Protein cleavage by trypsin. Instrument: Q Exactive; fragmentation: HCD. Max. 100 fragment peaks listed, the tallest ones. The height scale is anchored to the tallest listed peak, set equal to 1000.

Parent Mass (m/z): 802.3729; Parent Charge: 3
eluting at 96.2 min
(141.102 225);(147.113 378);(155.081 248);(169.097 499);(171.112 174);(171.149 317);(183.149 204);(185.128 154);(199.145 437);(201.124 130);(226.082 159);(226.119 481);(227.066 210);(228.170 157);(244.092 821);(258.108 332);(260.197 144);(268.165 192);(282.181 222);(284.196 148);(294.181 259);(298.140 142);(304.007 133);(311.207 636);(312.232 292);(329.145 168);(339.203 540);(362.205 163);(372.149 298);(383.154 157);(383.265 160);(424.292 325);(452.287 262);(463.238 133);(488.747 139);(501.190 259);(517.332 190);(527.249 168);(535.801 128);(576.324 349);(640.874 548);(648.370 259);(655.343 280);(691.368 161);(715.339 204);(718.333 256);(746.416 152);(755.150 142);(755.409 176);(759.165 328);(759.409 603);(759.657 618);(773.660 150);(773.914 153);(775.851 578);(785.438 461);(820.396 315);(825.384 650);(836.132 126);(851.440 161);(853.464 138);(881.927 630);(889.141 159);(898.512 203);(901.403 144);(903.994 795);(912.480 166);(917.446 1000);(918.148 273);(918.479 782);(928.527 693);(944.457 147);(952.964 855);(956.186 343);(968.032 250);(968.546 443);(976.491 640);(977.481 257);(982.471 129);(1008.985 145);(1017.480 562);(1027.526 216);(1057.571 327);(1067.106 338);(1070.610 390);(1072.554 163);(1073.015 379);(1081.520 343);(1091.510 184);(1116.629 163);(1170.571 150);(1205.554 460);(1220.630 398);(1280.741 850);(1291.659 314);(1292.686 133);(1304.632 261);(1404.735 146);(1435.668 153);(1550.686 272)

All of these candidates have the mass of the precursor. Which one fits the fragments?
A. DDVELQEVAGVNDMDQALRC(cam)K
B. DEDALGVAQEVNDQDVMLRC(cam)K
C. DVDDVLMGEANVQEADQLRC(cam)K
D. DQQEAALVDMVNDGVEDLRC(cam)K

D = DQQEAALVDMVNDGVEDLRC(cam)K. Count the b and y ions that match: 4 for A, 3 for B, 3 for C and 23 for D.

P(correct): 0.99
Fragment assignments: 147.113 [y1], 463.238 [y3], 576.324 [y4], 691.368 [y5], 820.396 [y6], 976.491 [y8], 488.747 [y8++], 1091.510 [y9], 1205.554 [y10], 1304.632 [y11], 1435.668 [y12], 718.333 [y12++], 1550.686 [y13], 775.851 [y13++], 825.384 [y14++], 881.927 [y15++], 917.446 [y16++], 952.964 [y17++], 1017.480 [y18++], 1081.520 [y19++], 244.092 [b2], 372.149 [b3], 501.190 [b4], 944.457 [y17-NH3++], 1008.985 [y18-NH3++], 1073.015 [y19-NH3++], 226.082 [b2-H2O], 227.066 [b2-NH3], 284.196 [int(ALV)], 329.145 [int(QEA)]